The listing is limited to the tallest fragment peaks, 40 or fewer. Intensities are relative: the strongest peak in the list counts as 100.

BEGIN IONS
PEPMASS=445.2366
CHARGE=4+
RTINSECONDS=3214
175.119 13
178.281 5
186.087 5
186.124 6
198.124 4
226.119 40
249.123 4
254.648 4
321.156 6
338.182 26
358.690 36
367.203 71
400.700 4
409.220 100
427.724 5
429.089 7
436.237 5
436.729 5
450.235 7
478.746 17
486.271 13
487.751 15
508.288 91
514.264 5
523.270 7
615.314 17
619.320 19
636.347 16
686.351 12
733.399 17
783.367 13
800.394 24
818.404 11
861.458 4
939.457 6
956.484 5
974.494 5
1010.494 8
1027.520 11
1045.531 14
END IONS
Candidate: EFKVEANVGAPQVAYR - 0.99
Modified residues: none | Formula: C80H124N22O24 | Precursor mass error: +0.8 ppm | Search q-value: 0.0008 | Observed mass: 1776.917 Da | Residues the ladder does not order: E1-N7
Peak labels: 175.12 y1; 186.09 internal-AN; 198.12 internal-PQ-CO; 226.12 internal-PQ; 249.12 a2; 254.65 y4^2+; 321.16 y2-NH3; 338.18 y2; 358.69 y6-NH3^2+; 367.20 y6^2+; 400.70 b7-H2O^2+; 409.22 y3; 450.24 b8-H2O^2+; 478.75 b9-H2O^2+; 486.27 b4-H2O; 487.75 b9^2+; 508.29 y4; 514.26 b10-H2O^2+; 523.27 b10^2+; 615.31 b5-H2O; 619.32 y5-NH3; 636.35 y5; 686.35 b6-H2O; 733.40 y6; 800.39 b7-H2O; 818.40 b7; 861.46 y8; 956.48 b9-H2O; 974.49 b9; 1027.52 b10-H2O; 1045.53 b10

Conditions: Source organism: Bacillus subtilis subsp. subtilis str. 168. Sample conditions: strain: 168; material: cells, soluble proteome; treatment: in-cell crosslinking with DSSO; extract: crosslinked peptides enriched by cation exchange and size exclusion chromatography. Digestion protease: trypsin. Spectrometer: Orbitrap Fusion Lumos.